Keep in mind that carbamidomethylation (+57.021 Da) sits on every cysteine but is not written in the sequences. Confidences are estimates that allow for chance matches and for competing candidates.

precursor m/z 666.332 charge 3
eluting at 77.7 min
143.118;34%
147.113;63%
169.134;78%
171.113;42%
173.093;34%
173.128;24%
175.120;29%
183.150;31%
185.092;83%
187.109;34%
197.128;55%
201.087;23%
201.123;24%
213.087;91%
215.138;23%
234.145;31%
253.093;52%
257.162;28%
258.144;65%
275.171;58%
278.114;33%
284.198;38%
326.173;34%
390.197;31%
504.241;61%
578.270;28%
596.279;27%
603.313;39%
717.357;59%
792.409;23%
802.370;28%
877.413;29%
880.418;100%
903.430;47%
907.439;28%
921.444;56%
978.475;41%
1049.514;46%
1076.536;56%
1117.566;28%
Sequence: DPLGAAHSATPVYNVNDQK
Estimated confidence: 99%
Other contenders: none close
Chemical formula: C86H133N25O30 | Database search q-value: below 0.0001 | Taxon: Caenorhabditis elegans | Neutral mass: 1995.974 Da | Stretches of unproven order: D1-P2, G4-T10, P11-V12
Annotation: 143.118 (internal-LG-CO), 147.113 (y(1)), 169.134 (internal-PV-CO), 171.113 (internal-LG), 173.093 (internal-AT), 185.092 (a(2)), 197.128 (internal-PV), 213.087 (b(2)), 257.162 (y(2)-H2O), 258.144 (y(2)-NH3), 275.171 (y(2)), 278.114 (internal-YN), 326.173 (b(3)), 390.197 (y(3)), 504.241 (y(4)), 603.313 (y(5)), 717.357 (y(6)), 880.418 (y(7)), 903.430 (b(10)-H2O), 921.444 (b(10)), 1076.536 (y(9)), 1117.566 (b(12))

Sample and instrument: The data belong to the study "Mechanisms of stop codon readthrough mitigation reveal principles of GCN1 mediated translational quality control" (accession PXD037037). Species in the dataset: Caenorhabditis elegans and Homo sapiens. Digestion of the proteins employed trypsin. Acquisition: HCD on Q Exactive HF.